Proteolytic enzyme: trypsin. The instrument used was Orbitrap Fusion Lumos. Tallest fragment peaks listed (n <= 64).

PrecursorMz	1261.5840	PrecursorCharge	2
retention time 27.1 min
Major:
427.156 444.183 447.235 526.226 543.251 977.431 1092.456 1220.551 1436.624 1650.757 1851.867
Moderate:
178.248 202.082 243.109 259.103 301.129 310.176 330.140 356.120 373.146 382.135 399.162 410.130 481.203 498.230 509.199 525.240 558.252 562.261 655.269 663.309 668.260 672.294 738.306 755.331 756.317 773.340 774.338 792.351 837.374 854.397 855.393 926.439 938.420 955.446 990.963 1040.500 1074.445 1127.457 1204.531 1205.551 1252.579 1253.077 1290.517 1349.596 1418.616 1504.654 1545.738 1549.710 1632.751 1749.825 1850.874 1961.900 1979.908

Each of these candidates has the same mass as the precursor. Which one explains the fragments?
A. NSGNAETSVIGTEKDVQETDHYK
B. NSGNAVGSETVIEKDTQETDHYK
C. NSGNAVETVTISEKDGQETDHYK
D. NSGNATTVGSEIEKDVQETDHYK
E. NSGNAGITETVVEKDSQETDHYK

Candidate C: NSGNAVETVTISEKDGQETDHYK. The matched b and y ions number 10 for A, 11 for B, 23 for C, 9 for D and 9 for E.

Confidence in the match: very strong
Labelled peaks: 202.082 = b2, 243.109 = int GNA, 259.103 = b3, 301.129 = int HY, 310.176 = y2, 330.140 = int SGNA, 356.120 = b4-NH3, 373.146 = b4, 427.156 = b5-NH3, 444.183 = b5, 447.235 = y3, 525.240 = b6-H2O, 526.226 = b6-NH3, 543.251 = b6, 562.261 = y4, 655.269 = b7-NH3, 663.309 = y5, 672.294 = b7, 755.331 = b8-H2O, 756.317 = b8-NH3, 773.340 = b8, 774.338 = y6-H2O, 792.351 = y6, 854.397 = b9-H2O, 955.446 = b10-H2O, 977.431 = y8, 1074.445 = y9-H2O, 1092.456 = y9, 1220.551 = y10, 1252.579 = parent-H2O++, 1253.077 = parent-NH3++, 1349.596 = y11, 1418.616 = y12-H2O, 1436.624 = y12, 1545.738 = b15, 1549.710 = y13, 1632.751 = y14-H2O, 1650.757 = y14, 1749.825 = y15, 1850.874 = y16, 1851.867 = y16 iso1, 1961.900 = y17-H2O, 1979.908 = y17